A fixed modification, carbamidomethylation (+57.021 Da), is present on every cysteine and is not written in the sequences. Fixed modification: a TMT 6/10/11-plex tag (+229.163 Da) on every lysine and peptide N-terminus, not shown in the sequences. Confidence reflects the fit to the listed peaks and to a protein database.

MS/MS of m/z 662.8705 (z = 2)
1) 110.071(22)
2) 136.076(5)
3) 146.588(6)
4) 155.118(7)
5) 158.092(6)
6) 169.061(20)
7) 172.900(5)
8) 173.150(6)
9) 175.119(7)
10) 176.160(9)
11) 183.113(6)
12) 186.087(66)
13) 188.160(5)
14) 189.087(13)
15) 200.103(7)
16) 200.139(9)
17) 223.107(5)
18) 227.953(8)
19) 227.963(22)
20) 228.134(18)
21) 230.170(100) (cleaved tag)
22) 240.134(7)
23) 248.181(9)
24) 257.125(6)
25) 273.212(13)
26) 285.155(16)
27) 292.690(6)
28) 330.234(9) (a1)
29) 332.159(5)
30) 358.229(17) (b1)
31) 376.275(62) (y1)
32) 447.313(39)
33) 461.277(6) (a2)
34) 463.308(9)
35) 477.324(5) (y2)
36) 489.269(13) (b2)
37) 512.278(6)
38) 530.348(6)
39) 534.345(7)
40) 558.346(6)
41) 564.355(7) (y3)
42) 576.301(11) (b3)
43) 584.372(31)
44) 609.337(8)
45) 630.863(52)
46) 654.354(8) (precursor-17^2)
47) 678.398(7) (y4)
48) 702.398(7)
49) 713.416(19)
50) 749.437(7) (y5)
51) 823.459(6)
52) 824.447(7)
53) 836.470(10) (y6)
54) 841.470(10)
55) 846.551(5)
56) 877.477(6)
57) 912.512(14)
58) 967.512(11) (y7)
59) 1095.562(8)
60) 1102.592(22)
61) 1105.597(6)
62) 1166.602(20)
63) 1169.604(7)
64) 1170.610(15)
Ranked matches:
  QMSANSTK: 0.99
Formula: C49[13C]8H99N13[15N]2O18S | Precursor mass error: +3.2 ppm | Intensity explained: 30% | Bond coverage: 7 of 7 | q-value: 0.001 | From protein: Hsc70Cb, isoform G (Hsp110, M9MSL3) | Residues: 273-280 | Order not shown by the fragments: none

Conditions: The origin of the sample is Drosophila melanogaster. Sample details: material: embryos; time: 18-24 h after egg laying; extract: anti-HA immunoprecipitation; mixed conditions: BRWD3-HA IP and Oregon-R control IP, 3 replicates each. Digestion enzyme: trypsin. Acquired on Orbitrap Fusion with HCD.